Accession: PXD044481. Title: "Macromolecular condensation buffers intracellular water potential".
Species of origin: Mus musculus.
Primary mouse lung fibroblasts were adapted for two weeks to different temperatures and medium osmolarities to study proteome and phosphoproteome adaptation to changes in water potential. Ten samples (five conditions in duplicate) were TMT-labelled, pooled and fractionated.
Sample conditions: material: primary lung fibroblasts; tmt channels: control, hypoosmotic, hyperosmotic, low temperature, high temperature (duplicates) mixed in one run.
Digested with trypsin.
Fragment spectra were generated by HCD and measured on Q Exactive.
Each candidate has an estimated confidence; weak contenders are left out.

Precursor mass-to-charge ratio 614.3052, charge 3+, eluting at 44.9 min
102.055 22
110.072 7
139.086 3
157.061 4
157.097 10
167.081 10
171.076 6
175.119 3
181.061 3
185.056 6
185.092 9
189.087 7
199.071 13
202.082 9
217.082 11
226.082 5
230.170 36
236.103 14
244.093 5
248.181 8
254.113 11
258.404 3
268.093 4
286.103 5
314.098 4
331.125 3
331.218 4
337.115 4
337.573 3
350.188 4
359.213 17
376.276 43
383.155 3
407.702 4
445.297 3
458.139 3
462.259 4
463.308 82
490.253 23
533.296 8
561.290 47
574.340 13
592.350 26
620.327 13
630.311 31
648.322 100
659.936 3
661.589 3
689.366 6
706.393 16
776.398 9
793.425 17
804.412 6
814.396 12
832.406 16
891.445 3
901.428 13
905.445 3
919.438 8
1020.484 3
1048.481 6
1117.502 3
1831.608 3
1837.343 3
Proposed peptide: (tmt)-EMASPSSESNESK(tmt)
Certainty: 99%
Could also be: none
Modifications: a TMT 6/10/11-plex tag on the N-terminus and a TMT 6/10/11-plex tag on K13
Chemical formula: C69[13C]8H127N17[15N]2O30S
Monoisotopic mass: 1839.8926 Da
Explained intensity: 86%
Stretches of unproven order: P5-S6
Fragment assignments:
y1+: 376.28
y2+: 463.31
y3+: 592.35
y4+: 706.39
y5+: 793.43
b1+: 359.21
b2+: 490.25
b3+: 561.29
b4+: 648.32
b6+: 832.41
b7+: 919.44
b8+: 1048.48
y2-H2O+: 445.30
y3-H2O+: 574.34
y4-NH3+: 689.37
y5-NH3+: 776.40
y6-NH3+: 905.45
b4-H2O+: 630.31
b6-H2O+: 814.40
b7-H2O+: 901.43
b9-H2O+: 1117.50
a1+: 331.22
a2+: 462.26
a3+: 533.30
a4+: 620.33
a6+: 804.41
a7+: 891.45
a8+: 1020.48
SP-CO internal: 157.10
SP-H2O internal: 167.08
SP internal: 185.09
SE-CO internal: 189.09
SE-H2O internal: 199.07
SN internal: 202.08
SE internal: 217.08
NE-H2O internal: 226.08
NE internal: 244.09
ESN internal: 331.13
imm E: 102.06
intact tag: 230.17